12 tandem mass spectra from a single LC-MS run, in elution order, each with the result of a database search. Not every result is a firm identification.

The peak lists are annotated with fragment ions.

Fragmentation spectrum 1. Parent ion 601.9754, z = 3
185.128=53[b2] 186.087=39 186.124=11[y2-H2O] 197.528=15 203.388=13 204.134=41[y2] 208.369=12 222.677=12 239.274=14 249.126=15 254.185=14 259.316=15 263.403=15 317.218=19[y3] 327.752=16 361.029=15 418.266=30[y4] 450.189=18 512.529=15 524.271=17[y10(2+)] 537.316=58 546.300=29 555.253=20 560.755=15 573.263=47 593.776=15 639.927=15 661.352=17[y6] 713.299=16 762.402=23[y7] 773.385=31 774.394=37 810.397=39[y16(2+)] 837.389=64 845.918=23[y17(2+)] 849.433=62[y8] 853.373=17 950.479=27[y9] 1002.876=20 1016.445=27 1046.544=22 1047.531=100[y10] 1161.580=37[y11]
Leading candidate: LATGDGKNPTSTN(deam)QTLGK, probability 0.65; LATGDGKNPTSTNQ(deam)TLGK, probability 0.30
The peaks do not settle the modification site.
Source protein: Porin domain-containing protein (CT0893, Q8KE01)

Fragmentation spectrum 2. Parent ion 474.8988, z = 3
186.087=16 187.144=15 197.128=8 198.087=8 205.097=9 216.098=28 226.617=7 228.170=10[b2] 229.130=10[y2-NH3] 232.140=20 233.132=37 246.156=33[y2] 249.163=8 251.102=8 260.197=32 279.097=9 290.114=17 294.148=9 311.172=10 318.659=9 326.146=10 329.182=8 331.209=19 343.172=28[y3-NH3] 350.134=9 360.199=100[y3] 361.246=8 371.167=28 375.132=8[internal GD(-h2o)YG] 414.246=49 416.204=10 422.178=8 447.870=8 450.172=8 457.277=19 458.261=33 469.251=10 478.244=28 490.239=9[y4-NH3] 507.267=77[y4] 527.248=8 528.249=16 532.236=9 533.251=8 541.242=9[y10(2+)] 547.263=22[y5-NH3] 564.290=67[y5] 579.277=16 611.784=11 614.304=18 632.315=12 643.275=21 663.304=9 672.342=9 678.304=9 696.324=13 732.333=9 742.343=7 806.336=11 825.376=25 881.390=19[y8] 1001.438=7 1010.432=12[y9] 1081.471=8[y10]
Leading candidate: VKNAEGD(-h2o)YGFNAR, probability 0.80

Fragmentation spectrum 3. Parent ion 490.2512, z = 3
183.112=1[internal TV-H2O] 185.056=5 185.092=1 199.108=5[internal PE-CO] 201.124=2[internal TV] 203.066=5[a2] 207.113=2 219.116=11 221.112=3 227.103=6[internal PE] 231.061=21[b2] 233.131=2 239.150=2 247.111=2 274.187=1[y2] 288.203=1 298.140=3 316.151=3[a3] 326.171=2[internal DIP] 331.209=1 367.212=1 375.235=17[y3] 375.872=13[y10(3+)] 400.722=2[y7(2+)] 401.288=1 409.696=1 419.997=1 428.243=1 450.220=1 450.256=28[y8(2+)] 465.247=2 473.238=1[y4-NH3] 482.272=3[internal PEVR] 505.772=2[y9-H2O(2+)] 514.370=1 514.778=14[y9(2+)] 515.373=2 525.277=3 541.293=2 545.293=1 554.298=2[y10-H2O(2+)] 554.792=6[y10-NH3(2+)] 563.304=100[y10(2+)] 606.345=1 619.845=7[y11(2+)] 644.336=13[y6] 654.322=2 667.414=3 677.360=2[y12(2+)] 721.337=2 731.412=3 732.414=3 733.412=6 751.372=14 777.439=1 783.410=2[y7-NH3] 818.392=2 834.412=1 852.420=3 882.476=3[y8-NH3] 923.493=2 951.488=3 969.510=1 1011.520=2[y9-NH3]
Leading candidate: N(deam)DIPEVRPGDTVR, probability 0.99
Error: -0.0 ppm
Intensity explained: 73%
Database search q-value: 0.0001
Source protein: Large ribosomal subunit protein bL19 (rplS, Q8KD91)

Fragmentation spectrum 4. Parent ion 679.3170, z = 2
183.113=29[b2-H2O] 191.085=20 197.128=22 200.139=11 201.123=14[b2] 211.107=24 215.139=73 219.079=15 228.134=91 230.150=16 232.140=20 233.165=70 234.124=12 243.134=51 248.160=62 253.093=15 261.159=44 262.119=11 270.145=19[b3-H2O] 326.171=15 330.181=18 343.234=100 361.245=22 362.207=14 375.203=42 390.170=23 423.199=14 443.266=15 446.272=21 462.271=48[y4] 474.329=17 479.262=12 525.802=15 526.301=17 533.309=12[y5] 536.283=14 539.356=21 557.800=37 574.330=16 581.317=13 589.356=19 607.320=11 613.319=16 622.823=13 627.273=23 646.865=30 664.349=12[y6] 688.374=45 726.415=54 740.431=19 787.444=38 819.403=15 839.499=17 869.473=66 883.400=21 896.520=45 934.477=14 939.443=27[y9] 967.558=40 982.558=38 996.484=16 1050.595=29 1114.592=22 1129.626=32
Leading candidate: ISSMGSMMAPAFK, probability 0.85
Error: -3.4 ppm
Intensity explained: 9%
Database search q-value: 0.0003
Source protein: Heat shock protein, Hsp20 family (CT1970, Q8KB28)

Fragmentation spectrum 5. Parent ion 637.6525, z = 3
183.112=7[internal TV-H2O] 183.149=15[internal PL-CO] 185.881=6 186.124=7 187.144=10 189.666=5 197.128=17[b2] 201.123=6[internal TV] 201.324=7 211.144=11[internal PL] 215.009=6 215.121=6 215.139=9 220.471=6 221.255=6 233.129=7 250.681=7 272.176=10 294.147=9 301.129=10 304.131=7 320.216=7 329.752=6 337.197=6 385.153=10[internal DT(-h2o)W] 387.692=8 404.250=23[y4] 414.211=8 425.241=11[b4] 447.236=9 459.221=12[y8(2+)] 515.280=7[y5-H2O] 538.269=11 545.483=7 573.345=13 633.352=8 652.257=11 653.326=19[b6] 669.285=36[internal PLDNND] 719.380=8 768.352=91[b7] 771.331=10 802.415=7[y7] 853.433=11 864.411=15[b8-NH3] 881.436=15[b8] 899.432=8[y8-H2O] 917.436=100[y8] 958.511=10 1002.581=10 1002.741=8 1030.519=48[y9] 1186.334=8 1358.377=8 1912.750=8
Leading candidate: VPLDNNDLIDT(-h2o)WEGTVK, probability 0.70; VPLDNNDLID(-h2o)TWEGTVK, probability 0.15; VPLDNNDLIDTWE(-h2o)GTVK, probability 0.05
The peaks do not settle the modification site.
Source protein: Bacteriochlorophyll a protein (fmoA, Q46393)

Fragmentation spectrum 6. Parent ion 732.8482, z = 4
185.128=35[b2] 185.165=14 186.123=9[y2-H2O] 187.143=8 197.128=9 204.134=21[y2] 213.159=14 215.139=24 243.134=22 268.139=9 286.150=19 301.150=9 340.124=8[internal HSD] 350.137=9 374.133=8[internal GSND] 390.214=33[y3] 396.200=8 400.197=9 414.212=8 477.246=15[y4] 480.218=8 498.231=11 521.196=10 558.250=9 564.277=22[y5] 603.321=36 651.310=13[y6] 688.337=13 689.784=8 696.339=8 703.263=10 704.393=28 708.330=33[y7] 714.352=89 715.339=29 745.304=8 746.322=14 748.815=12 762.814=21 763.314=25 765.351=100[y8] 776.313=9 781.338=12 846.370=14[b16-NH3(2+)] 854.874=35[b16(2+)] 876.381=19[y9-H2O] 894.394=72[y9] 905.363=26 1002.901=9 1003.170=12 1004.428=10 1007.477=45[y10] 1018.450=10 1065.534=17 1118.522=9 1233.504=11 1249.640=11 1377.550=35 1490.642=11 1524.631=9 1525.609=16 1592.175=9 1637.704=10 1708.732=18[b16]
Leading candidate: ALFGSNDVTTAHSDYEIVLEGGSSSWGK with an M+1 precursor, probability 0.90
Intensity explained: 41%
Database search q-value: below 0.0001
Source protein: Bacteriochlorophyll a protein (fmoA, Q46393)

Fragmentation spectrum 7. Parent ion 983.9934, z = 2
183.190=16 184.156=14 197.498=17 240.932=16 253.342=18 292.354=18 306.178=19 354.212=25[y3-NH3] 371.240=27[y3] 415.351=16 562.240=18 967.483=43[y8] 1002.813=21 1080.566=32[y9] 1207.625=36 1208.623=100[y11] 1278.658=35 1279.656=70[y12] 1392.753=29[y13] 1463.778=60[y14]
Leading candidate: MDSGIALAGALGYNFN(deam)PVR, probability 0.45; MDSGIALAGALGYN(deam)FNPVR, probability 0.40
The peaks do not settle the modification site.
Source protein: Hemagglutinin-related protein (CT0068, Q8KGA0)

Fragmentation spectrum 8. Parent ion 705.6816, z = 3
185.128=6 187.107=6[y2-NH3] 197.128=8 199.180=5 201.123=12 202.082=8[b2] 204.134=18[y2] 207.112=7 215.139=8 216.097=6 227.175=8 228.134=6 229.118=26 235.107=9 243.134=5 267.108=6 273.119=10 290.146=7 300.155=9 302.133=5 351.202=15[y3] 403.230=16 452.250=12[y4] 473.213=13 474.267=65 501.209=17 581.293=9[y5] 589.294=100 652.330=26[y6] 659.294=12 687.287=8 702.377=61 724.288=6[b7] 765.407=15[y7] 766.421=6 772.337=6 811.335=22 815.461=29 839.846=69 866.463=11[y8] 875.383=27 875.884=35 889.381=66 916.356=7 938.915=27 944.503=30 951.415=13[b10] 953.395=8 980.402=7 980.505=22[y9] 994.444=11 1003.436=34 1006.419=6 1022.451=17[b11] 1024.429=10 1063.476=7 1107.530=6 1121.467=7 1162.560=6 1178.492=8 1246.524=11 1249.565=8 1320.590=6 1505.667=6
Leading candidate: SNGTNIDVAGAINTLAETFGK, carrying a sodium ion in place of a proton (+21.982 Da) at an undetermined site, probability 0.90
Source protein: Chlorosome envelope protein B (csmB, Q46383)

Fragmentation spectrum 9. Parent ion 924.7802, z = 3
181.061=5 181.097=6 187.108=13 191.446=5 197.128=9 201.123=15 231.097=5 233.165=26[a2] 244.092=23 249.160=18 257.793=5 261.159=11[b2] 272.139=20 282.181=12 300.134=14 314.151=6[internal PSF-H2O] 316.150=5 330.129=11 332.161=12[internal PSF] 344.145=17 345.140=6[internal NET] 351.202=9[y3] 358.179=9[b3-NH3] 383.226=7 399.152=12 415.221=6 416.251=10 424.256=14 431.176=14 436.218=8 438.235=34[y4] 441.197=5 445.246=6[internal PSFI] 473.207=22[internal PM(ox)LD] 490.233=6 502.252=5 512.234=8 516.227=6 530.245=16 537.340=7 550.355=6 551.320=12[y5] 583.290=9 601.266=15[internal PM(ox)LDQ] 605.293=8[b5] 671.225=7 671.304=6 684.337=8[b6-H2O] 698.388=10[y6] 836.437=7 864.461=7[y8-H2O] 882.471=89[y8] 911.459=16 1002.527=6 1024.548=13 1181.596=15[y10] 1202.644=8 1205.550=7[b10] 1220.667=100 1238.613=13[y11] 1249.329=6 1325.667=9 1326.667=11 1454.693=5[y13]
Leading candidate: FLNETPM(ox)LDQLESGPW(ox)PSFISGFK, probability 0.70

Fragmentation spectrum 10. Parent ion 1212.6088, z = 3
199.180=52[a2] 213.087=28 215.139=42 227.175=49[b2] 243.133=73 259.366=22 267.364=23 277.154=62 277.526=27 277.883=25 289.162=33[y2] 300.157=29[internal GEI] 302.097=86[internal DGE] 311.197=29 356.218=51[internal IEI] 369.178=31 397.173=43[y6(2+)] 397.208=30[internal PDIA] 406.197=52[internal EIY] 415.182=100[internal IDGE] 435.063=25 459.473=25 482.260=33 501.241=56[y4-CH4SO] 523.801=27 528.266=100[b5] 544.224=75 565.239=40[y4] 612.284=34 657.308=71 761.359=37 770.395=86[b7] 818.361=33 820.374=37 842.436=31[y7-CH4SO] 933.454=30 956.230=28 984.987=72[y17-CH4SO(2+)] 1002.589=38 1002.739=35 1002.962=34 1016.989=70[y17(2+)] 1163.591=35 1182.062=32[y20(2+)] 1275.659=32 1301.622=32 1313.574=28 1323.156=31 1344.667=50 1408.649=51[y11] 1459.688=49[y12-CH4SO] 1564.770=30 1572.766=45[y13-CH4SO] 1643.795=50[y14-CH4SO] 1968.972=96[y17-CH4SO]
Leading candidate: LIDGEIEIYILTTQPDIAIDMNKEIIDM(ox)ENR with an M+1 precursor, probability 0.85
Intensity explained: 53%
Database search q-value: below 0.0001
Source protein: P840 reaction center 17 kDa protein (pscD, Q8KEP5)

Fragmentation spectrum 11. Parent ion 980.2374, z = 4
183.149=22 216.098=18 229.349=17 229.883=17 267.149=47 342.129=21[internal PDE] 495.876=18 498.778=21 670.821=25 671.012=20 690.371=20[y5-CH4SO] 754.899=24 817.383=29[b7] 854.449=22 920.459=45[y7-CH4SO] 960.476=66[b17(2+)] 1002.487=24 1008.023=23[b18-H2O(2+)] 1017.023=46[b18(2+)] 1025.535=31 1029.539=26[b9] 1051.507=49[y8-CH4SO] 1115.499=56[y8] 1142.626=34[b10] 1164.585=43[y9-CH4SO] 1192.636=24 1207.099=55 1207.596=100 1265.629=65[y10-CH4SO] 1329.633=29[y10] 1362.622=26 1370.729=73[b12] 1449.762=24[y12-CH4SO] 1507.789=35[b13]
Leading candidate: IYGDRPDLVLVEHPDEALKGADALTIMTEWM(ox)VFR with an M+1 precursor, probability 0.45; IYGDRPDLVLVEHPDEALKGADALTIM(ox)TEWMVFR with an M+1 precursor, probability 0.40; IYGDRPDLVLVEHPDEALKGADALTIMTEW(ox)MVFR with an M+1 precursor, probability 0.05
The peaks do not settle the modification site.
Source protein: UDP-glucose 6-dehydrogenase (CT1177, Q8KD77)

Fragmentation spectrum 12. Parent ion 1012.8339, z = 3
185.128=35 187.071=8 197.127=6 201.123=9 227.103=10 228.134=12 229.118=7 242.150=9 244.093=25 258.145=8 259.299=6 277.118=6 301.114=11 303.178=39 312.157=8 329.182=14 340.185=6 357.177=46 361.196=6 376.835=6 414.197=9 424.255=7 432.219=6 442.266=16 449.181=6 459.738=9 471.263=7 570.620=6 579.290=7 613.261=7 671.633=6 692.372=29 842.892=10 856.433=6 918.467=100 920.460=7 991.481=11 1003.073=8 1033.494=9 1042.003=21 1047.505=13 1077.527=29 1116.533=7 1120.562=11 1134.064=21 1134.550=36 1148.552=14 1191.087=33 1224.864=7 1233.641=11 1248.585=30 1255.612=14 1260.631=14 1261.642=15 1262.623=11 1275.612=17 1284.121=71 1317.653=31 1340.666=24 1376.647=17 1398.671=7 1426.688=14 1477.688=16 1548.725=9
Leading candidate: not identified

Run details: The sample is from Chlorobaculum tepidum TLS. Recorded for this sample: material: whole cell lysate; time: 40 hours post incubation. Enzyme: trypsin. Peptide fragmentation: HCD.